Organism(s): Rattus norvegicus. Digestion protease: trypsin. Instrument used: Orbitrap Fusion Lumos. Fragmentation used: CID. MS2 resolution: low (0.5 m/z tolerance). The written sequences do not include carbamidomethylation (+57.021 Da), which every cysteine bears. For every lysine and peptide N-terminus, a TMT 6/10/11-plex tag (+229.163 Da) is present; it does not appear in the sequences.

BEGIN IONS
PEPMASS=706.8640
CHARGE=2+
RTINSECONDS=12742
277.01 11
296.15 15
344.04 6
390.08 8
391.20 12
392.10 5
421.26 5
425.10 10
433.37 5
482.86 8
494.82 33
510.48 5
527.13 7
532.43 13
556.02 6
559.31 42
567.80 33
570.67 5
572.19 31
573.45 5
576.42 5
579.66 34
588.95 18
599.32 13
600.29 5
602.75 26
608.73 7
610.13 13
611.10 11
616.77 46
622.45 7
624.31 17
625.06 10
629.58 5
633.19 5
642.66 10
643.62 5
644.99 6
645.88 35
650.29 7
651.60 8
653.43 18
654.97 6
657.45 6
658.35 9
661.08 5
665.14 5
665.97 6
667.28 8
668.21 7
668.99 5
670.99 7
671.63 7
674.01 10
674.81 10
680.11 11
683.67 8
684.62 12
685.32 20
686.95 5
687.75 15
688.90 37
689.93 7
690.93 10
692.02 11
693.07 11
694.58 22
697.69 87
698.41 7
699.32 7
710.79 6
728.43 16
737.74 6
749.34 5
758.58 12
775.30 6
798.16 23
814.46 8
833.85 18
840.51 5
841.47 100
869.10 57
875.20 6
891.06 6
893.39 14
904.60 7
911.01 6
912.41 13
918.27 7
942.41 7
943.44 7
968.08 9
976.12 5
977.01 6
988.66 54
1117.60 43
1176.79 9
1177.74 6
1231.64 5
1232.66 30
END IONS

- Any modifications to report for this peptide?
  None to report.

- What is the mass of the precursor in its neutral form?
  Using (m/z − 1.00728) × 2, the mass is 1411.713 Da.

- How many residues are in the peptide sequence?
  Its length is 9 residues.

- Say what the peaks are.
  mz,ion
841.47,b5
697.69,precursor-H2O++
988.66,b6
1117.60,b7
572.19,y4
685.32,y5
728.43,b4
296.15,y2
599.32,b3
425.10,y3
814.46,y6
667.28,y5-H2O
942.41,y7
1231.64,b8
600.29,b3 iso1

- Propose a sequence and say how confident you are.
  QLQEIFENY (confidence 0.99)

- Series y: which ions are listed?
  y2, y3, y4, y5, y6 and y7.

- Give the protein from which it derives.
  Nucleoprotein TPR (Tpr, F1MA98), residues 674 to 682.

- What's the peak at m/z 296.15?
  The ion y2 gives the peak at m/z 296.15; it corresponds to the last 2 residues (NY), charge 1+.